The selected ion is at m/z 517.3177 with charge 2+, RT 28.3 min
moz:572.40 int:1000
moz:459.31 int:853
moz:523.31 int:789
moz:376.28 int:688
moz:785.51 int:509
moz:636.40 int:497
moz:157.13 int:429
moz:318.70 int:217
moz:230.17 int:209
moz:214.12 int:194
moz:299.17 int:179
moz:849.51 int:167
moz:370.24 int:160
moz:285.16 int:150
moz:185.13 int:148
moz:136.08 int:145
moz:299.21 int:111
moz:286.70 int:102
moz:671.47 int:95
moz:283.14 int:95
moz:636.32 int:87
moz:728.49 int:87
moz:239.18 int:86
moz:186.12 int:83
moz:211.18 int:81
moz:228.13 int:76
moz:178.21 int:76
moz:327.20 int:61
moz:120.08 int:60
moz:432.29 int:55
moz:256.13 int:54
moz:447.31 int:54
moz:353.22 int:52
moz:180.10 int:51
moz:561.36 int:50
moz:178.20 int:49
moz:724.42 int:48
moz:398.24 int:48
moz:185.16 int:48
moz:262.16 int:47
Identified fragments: 376.28 y1 +K(tmt) | 523.31 y2 +M(ox) | 636.40 y3 +I | 849.51 y6 +GGV | 185.13 b2 +AL | 299.17 b4 +GG | 398.24 b5 +V | 459.31 y2-CH4SO | 572.40 y3-CH4SO | 671.47 y4-CH4SO | 728.49 y5-CH4SO | 785.51 y6-CH4SO | 157.13 a2 | 370.24 a5 | 214.12 internal-GGV | 228.13 internal-LGG | 327.20 internal-LGGV | 230.17 whole tag
Possible sequences:
- ALGGVIM(ox)K(tmt)	99%
Modifications: oxidation on M7 and a TMT 6/10/11-plex tag on K8
Theoretical neutral mass: 1032.6204 Da
Mass error: +0.4 ppm
Intensity explained: 77%
Organism: Mus musculus
Observed mass: 1032.621 Da
Order taken from the database: A1-L2

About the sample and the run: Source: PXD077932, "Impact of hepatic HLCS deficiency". Material from Mus musculus was analysed. Sample details: run type: fraction series; material: liver; genotype: Hlcs floxed; time: 24 h fasted; tmt mix: eGFP-injected control and iCre-injected Hlcs liver knockout; fraction: 2. The sample was digested using trypsin. Spectra were recorded on Orbitrap Fusion Lumos using HCD fragmentation.